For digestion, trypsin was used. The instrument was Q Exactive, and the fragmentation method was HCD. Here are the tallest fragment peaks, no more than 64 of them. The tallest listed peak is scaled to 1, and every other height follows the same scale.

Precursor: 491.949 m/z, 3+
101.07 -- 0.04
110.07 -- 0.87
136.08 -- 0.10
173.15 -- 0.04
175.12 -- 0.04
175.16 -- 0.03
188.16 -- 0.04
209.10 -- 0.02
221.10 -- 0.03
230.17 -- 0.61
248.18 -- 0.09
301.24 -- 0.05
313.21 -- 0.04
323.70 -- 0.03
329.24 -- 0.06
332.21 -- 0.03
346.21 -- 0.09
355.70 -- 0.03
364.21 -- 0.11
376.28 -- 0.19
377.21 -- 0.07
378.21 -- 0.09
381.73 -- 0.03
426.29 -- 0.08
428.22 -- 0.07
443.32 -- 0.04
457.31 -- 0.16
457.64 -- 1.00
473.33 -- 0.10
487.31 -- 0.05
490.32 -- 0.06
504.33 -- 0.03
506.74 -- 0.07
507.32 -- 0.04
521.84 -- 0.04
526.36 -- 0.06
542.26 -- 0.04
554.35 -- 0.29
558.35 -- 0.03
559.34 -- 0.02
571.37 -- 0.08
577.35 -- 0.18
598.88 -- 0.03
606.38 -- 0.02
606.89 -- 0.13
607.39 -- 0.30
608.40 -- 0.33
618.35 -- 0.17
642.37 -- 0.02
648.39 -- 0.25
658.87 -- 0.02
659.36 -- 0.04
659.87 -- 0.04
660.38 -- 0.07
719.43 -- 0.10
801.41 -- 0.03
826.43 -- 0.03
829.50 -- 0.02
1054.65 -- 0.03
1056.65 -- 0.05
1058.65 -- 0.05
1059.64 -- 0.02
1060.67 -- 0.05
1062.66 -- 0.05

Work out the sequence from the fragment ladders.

The precursor has m/z 491.949 and charge 3+, which gives a neutral mass of 1472.825 Da.

y fragments, read from the C-terminus, starting with one water and one proton (19.018):
y1 376.28: +357.26 = K(+229.16)
y2 490.32: +114.04 = N
y3 577.35: +87.03 = S
y4 648.39: +71.04 = A
y5 719.43: +71.04 = A
Remaining mass between the last y ion and MH+: 754.40 = a gap (residues unknown)

b series from the N-terminal end, starting value H+ (1.007):
b1 377.21: +376.20 = M(+15.99) with the terminal +229.16
b3 618.35: +241.14 = a gap that may be L/I + Q (this step gives no order)

Joining the ladders at b 618.35 and y 719.43: 137.06 = H

That gives (tmt)-M(ox)[gap 241.14]HAASNK(tmt); these steps do not settle the rest.

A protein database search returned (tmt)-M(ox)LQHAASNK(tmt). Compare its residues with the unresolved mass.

241.14: LQ, 241.143 by calculation
Its calculated mass is 1472.818 Da, and the precursor gives 1472.825.

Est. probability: 99%
Assignments:
* 101.07 = imm(Q)
* 110.07 = imm(H)
* 230.17 = tag ion
* 376.28 = y1
* 377.21 = b1
* 378.21 = b4^2
* 426.29 = b2-64
* 490.32 = y2
* 554.35 = b3-64
* 559.34 = y3-18
* 577.35 = y3
* 618.35 = b3
* 648.39 = y4
* 719.43 = y5